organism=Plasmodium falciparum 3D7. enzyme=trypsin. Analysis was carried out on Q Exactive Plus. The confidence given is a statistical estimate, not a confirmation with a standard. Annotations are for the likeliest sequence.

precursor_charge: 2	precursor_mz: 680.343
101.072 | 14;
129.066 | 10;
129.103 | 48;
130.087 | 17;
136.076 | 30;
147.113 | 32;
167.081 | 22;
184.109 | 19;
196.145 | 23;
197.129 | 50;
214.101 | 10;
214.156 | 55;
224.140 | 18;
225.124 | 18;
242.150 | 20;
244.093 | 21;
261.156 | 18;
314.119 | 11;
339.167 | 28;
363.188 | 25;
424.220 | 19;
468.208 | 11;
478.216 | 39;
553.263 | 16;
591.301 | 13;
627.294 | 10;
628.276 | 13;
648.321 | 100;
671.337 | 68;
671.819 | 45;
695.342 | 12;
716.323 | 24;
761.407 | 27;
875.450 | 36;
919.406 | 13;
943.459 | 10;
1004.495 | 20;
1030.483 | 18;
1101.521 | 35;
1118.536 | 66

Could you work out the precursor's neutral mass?
1358.671 Da, from (m/z − 1.00728) × 2.

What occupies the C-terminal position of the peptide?
Residue: lysine (K).

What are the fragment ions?
ion	m/z
a1+	101.072
y1-H2O+	129.103
y1-NH3+	130.087
y1+	147.113
a2+	214.156
b2-H2O+	224.140
b2-NH3+	225.124
b2+	242.150
int. NE	244.093
b3-NH3+	339.167
y3+	363.188
b4-NH3+	468.208
y4+	478.216
y5+	591.301
y6+	648.321
parent-H2O++	671.337
b6-NH3+	695.342
y7+	761.407
y8+	875.450
y9+	1004.495
y10+	1118.536

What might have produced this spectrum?
  QLNENIGIDSEK, probability 0.99
Looks chimeric with: QMASNLYEYNK [z=2] - y2+ 261.156, y3+ 424.220, y4+ 553.263, y5+ 716.323, y7+ 943.459, y8+ 1030.483, y9+ 1101.521